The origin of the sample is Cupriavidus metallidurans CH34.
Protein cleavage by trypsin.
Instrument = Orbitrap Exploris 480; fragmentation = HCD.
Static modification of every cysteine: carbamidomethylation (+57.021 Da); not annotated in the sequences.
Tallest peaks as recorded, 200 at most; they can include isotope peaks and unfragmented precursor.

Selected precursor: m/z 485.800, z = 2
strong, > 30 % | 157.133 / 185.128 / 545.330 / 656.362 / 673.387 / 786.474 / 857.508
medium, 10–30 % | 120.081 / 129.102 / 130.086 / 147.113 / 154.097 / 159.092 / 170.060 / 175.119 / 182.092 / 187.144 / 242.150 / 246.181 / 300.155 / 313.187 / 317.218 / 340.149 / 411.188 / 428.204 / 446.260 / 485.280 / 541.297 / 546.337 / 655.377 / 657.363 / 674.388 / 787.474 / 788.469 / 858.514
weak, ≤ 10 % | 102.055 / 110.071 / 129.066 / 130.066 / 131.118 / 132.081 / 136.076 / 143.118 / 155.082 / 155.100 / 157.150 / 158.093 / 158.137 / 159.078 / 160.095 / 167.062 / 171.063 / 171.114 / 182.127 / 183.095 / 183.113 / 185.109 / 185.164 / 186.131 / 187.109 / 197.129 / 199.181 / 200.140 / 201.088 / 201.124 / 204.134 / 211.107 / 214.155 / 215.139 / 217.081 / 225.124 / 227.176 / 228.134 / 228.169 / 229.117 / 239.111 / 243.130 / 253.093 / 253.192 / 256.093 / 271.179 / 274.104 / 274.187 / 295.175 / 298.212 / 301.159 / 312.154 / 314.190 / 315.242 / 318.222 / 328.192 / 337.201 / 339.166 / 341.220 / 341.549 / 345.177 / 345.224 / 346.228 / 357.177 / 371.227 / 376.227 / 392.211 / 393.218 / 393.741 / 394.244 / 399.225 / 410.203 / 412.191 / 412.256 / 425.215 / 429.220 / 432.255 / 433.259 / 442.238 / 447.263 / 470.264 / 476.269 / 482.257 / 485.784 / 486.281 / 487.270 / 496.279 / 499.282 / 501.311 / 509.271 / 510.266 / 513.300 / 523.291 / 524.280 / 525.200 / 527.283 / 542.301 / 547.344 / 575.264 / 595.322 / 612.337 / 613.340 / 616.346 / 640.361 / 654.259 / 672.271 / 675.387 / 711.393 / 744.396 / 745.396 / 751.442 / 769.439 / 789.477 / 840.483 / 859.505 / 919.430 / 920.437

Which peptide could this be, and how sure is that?
* LAIQVEAVK (confidence 99%)

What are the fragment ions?
m/z 157.13: a2
m/z 185.13: b2
m/z 545.33: y5
m/z 673.39: y6
m/z 786.47: y7
m/z 656.36: y6-17
m/z 857.51: y8
m/z 242.15: int(IQ)
m/z 446.26: y4
m/z 147.11: y1
m/z 129.10: y1-18
m/z 787.47: y7 iso1
m/z 674.39: y6 iso1
m/z 317.22: y3
m/z 300.16: int(VEA)
m/z 546.34: y5 iso1
m/z 858.51: y8 iso1
m/z 130.09: y1-17
m/z 655.38: y6-18
m/z 313.19: int(AIQ)
m/z 246.18: y2
m/z 657.36: y6-17 iso1
m/z 201.09: int(EA)
m/z 675.39: y6 iso2
m/z 328.19: y6-18^2+
m/z 228.13: int(QV)
m/z 357.18: int(QVE)
m/z 399.23: int(VEAV)
m/z 158.14: a2 iso1
m/z 102.06: imm(E)
m/z 200.14: int(QV-28)
m/z 229.12: int(VE)
m/z 393.74: y7^2+
m/z 186.13: b2 iso1
m/z 447.26: y4 iso1
m/z 341.22: int(IQV)
m/z 171.11: int(AV)
m/z 301.16: int(VEA) iso1
m/z 470.26: int(IQVE)
m/z 318.22: y3 iso1
m/z 412.26: int(AIQV)
m/z 201.12: int(VE-28)
m/z 211.11: int(VE-18)
m/z 143.12: int(AV-28)
m/z 214.16: int(IQ-28)
m/z 840.48: y8-17
m/z 298.21: b3
m/z 339.17: int(QVE-18)
m/z 769.44: y7-17
m/z 394.24: y7^2+ iso1
m/z 547.34: y5 iso2
m/z 337.20: y6^2+
m/z 314.19: int(AIQ) iso1
m/z 228.17: y2-18

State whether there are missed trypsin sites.
No missed sites.

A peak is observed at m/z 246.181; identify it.
The signal at m/z 246.181 corresponds to y2, namely the last 2 residues (VK), charge 1+.

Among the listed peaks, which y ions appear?
y1, y2, y3, y4, y5, y6, y7 and y8.